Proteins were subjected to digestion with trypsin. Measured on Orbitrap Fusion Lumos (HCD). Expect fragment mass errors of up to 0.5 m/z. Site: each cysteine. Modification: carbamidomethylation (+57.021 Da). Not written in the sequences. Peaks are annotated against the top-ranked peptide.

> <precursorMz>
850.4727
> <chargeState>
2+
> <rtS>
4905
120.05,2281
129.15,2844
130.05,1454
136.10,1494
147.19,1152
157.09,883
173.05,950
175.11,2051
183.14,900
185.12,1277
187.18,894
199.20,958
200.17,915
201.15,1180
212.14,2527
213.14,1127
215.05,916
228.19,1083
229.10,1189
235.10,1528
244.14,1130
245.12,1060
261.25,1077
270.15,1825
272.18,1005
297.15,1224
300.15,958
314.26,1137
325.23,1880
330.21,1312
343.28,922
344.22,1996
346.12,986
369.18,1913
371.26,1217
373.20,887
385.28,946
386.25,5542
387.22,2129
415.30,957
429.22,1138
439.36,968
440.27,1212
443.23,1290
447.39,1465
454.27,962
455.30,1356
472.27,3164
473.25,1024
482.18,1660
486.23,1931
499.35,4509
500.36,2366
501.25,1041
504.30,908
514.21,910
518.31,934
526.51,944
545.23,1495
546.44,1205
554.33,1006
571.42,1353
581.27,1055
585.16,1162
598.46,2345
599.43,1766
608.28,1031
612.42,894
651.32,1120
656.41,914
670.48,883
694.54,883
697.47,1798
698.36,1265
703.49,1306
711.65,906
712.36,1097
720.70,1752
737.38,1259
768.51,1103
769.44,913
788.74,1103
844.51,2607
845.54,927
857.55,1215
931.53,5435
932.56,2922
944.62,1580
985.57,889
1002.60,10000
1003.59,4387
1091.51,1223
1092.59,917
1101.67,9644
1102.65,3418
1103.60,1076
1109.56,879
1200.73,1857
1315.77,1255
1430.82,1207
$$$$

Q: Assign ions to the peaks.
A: imm. F at 120.05, a(2) at 129.15, b(2) at 157.09, y(1) at 175.11, b(3) at 270.15, y(2)-NH3 at 272.18, y(3)-NH3 at 369.18, b(4) at 385.28, y(3) at 386.25, a(5) at 472.27, b(5)-H2O at 482.18, y(4) at 499.35, a(6) at 571.42, b(6)-H2O or y(5)-NH3 at 581.27, y(5) at 598.46, a(7) at 670.48, y(6) at 697.47, b(7) at 698.36, y(7) at 844.51, y(7) 13C at 845.54, y(8) at 931.53, y(8) 13C at 932.56, b(10)-H2O or y(9)-NH3 at 985.57, y(9) at 1002.60, y(10) at 1101.67, y(11) at 1200.73, y(12) at 1315.77, y(13) at 1430.82

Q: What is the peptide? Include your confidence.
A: GVIDDVVASFVVLPNR
Estimated probability: 99%

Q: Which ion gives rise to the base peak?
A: The peak at m/z 1002.60 comes from y(9), that is, the last 9 residues (ASFVVLPNR), charge 1+.

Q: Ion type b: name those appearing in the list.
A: b2, b3, b4 and b7.

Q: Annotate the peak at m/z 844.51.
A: The ion y(7) accounts for m/z 844.51: the last 7 residues (FVVLPNR), charge 1+.